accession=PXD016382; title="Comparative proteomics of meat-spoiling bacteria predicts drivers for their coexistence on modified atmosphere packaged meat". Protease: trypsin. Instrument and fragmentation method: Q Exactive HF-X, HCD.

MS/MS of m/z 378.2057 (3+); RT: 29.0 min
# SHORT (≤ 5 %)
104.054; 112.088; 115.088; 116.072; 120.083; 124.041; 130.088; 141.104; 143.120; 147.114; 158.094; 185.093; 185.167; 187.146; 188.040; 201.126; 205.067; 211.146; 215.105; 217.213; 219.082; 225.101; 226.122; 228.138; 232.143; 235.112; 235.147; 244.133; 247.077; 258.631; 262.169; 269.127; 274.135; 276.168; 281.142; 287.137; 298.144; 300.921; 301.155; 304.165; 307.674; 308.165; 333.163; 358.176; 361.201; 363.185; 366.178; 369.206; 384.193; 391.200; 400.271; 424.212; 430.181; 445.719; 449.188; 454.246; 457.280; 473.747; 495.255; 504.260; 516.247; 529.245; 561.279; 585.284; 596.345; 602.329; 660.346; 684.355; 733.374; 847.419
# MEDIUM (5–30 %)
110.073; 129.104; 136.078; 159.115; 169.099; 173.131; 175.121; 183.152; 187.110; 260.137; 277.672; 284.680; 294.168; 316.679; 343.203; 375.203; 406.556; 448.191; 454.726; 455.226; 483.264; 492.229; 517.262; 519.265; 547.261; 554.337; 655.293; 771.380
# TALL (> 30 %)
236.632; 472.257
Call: GM(+15.99)KDVLPAER as its M+1 isotope
Est. probability: 0.90
Elemental formula: C47H82N14O16S | Monoisotopic mass: 1130.5754 Da | Matched intensity: 52% | Cleavages seen: 8 of 9
Ions assigned: imm(M) (104.054); imm(R-NH3) (112.088); internal PA-CO (141.104); y1-NH3 (158.094); internal PA (169.099); y1 (175.121); internal LP-CO (183.152); internal DV-CO (187.110); b2 (205.067); internal LP (211.146); internal DV (215.105); y4(2+) (236.632); internal KD (244.133); b5(2+) (274.135); y2-NH3 (287.137); internal PAE (298.144); y2 (304.165); b3 (333.163); internal KDV (343.203); y3-NH3 (358.176); y3 (375.203); b4-CH4SO (384.193); b4-H2O (430.181); b4 (448.191); y4-H2O (454.246); y4-NH3 (455.226); y4 (472.257); b5-CH4SO (483.264); a5 (519.265); b5-H2O (529.245); b5 (547.261); b6-CH4SO (596.345); b6 (660.346)